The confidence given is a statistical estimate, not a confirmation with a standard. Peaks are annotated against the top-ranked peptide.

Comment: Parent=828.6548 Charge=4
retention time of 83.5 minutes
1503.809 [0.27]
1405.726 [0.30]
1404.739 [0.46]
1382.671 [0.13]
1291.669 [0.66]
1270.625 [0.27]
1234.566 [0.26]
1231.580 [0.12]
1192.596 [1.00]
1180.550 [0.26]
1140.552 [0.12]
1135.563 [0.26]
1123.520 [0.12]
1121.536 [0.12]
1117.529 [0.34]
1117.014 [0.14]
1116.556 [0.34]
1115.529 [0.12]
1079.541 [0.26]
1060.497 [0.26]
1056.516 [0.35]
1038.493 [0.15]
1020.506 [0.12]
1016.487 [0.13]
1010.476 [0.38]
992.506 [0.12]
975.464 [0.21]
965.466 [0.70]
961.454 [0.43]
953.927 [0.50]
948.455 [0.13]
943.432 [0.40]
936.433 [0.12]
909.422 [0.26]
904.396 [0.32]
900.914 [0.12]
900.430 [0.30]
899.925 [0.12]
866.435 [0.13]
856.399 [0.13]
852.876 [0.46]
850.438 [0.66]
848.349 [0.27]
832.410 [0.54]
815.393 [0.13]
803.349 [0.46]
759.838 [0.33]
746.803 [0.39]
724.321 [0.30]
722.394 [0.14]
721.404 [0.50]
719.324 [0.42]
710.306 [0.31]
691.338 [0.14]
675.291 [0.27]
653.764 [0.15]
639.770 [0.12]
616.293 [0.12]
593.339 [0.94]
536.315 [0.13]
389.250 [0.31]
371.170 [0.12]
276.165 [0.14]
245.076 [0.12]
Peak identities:
mz,ion
1192.596,y_11
593.339,y_5
965.466,y_8
1291.669,y_12
850.438,y_7
721.404,y_6
953.927,b_18 2+
1404.739,y_13
1010.476,b_19 2+
904.396,b_17 2+
389.250,y_3
1503.809,y_14
1135.563,y_10
1117.014,b_22 2+
276.165,y_2
536.315,y_4
948.455,y_8-NH3
245.076,internal DE
371.170,b_3-H2O
Candidate: TTWAAAQDHC[Carbamidomethyl]ADASAHLVIVGGLDEQGFLTR with an M+1 precursor - 90%
Molecular formula: C143H220N42O47S; Theoretical neutral mass: 3309.5837 Da; Explained intensity: 42%; Cleavages seen: 13 of 30; Protein match: C-type lectin domain family 4 member G (CLEC4G, Q6UXB4); Protein positions: 184-214; Measured neutral mass: 3310.590 Da (M+1 peak); Stretches of unproven order: T1-L17, T30-R31

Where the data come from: The sample derives from Homo sapiens. Sample conditions: material: urine; method: MStern blot, Q Exactive, 75 min gradient, DDA. Digestion: trypsin. Fragmentation: HCD.